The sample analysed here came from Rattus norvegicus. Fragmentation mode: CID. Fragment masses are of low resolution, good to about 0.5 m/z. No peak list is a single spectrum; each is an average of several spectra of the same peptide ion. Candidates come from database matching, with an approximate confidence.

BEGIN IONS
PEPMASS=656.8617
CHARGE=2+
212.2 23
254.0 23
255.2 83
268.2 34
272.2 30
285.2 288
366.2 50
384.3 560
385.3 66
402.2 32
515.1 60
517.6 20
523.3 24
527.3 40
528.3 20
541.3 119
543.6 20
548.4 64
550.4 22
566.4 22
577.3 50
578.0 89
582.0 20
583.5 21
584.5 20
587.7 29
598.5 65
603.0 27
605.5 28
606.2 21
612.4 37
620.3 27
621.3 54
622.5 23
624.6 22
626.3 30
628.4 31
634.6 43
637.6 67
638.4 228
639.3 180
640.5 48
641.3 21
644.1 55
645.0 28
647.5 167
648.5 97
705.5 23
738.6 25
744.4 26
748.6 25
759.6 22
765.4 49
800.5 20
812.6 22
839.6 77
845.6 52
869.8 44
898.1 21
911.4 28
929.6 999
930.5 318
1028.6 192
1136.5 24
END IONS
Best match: FHVPANVPYIR (secure, 99%)
PTMs: none
Formula: C63H93N17O14
Calculated mass: 1311.7088 Da
Cleavages seen: 4 of 10
Protein: Angiotensin-converting enzyme (Ace, P47820)
Protein positions: 1123-1133
Stretches of unproven order: F1-H2, P4-N6, P8-R11
Explained peaks: b2 285.2, b3-H2O 366.2, b3 384.3, b3 isotope 385.3, y4 548.4, a6 638.4, y5 647.5, b7 765.4, b8-NH3 845.6, y8 929.6, y8 isotope 930.5, y9 1028.6